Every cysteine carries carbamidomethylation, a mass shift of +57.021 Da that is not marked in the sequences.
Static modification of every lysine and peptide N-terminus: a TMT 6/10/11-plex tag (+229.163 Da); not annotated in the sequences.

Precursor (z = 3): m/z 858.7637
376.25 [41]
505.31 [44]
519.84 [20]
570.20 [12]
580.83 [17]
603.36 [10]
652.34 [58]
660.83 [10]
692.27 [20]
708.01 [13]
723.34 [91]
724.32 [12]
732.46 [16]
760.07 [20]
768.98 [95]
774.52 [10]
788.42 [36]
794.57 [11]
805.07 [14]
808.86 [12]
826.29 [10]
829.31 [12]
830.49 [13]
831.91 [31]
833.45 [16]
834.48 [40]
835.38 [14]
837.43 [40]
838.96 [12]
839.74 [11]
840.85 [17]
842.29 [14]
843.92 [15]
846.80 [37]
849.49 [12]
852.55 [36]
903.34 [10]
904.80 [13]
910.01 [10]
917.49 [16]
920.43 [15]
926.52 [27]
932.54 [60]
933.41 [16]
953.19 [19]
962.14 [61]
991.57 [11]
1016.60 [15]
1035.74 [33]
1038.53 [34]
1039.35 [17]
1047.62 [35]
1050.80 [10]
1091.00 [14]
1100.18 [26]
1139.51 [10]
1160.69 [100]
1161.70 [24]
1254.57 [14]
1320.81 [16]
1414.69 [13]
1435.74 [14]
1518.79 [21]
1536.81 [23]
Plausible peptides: {"LLFETVDICDTWEAM[Oxidation]EK": 0.99}
Chemical formula: C109[13C]8H182N22[15N]2O36S2
Theoretical neutral mass: 2573.2799 Da
Precursor error: -4.1 ppm
Intensity explained: 70%
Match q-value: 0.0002
From protein: 3-alpha-hydroxysteroid dehydrogenase (Akr1c9, P23457)
Residues: 137-153
Protein's organism: Rattus norvegicus
Fragment ions:
1160.69  b(8)
768.98  b(11)^2
723.34  y(4)
962.14  b(14)^2
932.54  b(6)
652.34  y(3)
505.31  y(2)
376.25  y(1)
852.55  y(5)
1047.62  b(7)
1038.53  y(6)
1035.74  b(15)^2
926.52  b(13)^2
1100.18  b(16)^2
1161.70  b(8) iso1
1536.81  b(11)
1518.79  b(11)-H2O
519.84  y(6)^2
760.07  b(11)-H2O^2
953.19  b(14)-H2O^2
1039.35  y(6) iso1
580.83  b(8)^2
732.46  b(4)
933.41  b(6) iso1
917.49  b(13)-H2O^2
1320.81  b(9)
833.45  b(5)
1435.74  b(10)
1254.57  y(8)
1091.00  b(16)-H2O^2
708.01  y(9)^2
1414.69  y(9)
724.32  y(4) iso1
1139.51  y(7)
660.83  b(9)^2
603.36  b(3)

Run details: Biological source: Rattus norvegicus. The sample: strain: Han Wistar (RjHan:WI); time: 12 weeks on diet; diet: CDAA and CSAA animals mixed in one TMT plex. Protein cleavage by trypsin. Fragmentation was carried out by CID, with Orbitrap Fusion Lumos as the instrument. Fragment m/z values are accurate only to about 0.5.